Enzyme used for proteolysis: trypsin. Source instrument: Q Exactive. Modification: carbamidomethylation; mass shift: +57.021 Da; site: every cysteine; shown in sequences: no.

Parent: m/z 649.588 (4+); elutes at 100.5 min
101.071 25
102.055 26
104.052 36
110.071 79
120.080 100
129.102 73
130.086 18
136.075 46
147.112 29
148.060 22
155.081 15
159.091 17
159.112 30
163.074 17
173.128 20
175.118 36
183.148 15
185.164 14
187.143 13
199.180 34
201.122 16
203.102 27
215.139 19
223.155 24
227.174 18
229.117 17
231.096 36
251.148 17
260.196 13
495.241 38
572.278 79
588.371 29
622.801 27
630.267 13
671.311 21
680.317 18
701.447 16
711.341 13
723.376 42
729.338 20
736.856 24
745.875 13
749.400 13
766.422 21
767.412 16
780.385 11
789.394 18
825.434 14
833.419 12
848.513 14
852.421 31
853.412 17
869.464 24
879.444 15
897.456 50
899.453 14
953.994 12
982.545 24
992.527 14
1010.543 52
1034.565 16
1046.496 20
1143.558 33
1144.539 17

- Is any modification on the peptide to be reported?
  The answer is no.

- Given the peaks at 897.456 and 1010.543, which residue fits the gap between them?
  That is a gap of 113.087, so it matches leucine or isoleucine (L/I) (residue mass 113.084).

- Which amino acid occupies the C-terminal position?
  R (arginine).

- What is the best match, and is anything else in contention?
  #1 ENVRIPGMLIIDTPGHESFSNLR, high

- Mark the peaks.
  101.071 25 none
102.055 26 a1
104.052 36 immonium M
110.071 79 immonium H
120.080 100 immonium F
129.102 73 none
130.086 18 none
136.075 46 none
147.112 29 none
148.060 22 none
155.081 15 internal PG
159.091 17 none
159.112 30 none
163.074 17 none
173.128 20 none
175.118 36 y1
183.148 15 none
185.164 14 none
187.143 13 none
199.180 34 internal LI-CO
201.122 16 internal ID-CO
203.102 27 none
215.139 19 none
223.155 24 none
227.174 18 internal LI
229.117 17 internal ID
231.096 36 none
251.148 17 none
260.196 13 none
495.241 38 y8^2
572.278 79 y10^2
588.371 29 none
622.801 27 y11^2
630.267 13 none
671.311 21 y12-H2O^2
680.317 18 y12^2
701.447 16 none
711.341 13 none
723.376 42 y6
729.338 20 none
736.856 24 y13^2
745.875 13 none
749.400 13 none
766.422 21 b7
767.412 16 none
780.385 11 none
789.394 18 none
825.434 14 none
833.419 12 none
848.513 14 none
852.421 31 y7
853.412 17 none
869.464 24 a8
879.444 15 b8-H2O
897.456 50 b8
899.453 14 none
953.994 12 none
982.545 24 a9
992.527 14 b9-H2O
1010.543 52 b9
1034.565 16 none
1046.496 20 y9
1143.558 33 y10
1144.539 17 none

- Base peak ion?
  m/z 120.080 represents immonium F, namely the immonium ion of phenylalanine.

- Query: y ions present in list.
  y1, y6, y7, y8, y9, y10, y11, y12 and y13.